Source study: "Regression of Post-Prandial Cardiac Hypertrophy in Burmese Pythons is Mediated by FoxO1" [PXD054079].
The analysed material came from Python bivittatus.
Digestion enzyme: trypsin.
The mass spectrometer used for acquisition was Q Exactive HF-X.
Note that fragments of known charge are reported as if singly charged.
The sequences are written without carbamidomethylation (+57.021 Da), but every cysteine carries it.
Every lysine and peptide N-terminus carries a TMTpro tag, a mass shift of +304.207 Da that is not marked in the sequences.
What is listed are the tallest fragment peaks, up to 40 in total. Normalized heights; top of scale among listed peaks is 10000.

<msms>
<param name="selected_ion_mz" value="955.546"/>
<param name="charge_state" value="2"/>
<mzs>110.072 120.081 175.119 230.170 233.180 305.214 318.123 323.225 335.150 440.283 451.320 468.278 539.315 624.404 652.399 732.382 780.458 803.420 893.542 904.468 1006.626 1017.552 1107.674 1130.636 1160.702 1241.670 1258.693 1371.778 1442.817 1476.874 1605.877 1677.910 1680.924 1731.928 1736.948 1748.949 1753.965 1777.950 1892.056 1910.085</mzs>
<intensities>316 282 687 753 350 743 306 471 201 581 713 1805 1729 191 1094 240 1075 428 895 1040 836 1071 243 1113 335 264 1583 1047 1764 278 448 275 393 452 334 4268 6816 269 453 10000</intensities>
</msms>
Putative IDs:
- YAIQLITAANLVCR [very strong, 99%]
Modified residues: only the fixed ones; Chemical formula: C79[13C]7H145N21[15N]2O23S; Monoisotopic mass: 1909.0780 Da; Explained intensity: 64%
Fragment matches:
175.119	y1
335.150	y2
732.382	y6
803.420	y7
904.468	y8
1017.552	y9
1130.636	y10
1258.693	y11
1371.778	y12
1442.817	y13
468.278	b1
539.315	b2
652.399	b3
780.458	b4
893.542	b5
1006.626	b6
1107.674	b7
1476.874	b11
318.123	y2-NH3
1241.670	y11-NH3
1160.702	b8-H2O
440.283	a1
624.404	a3
1910.085	precursor
305.214	cleaved tag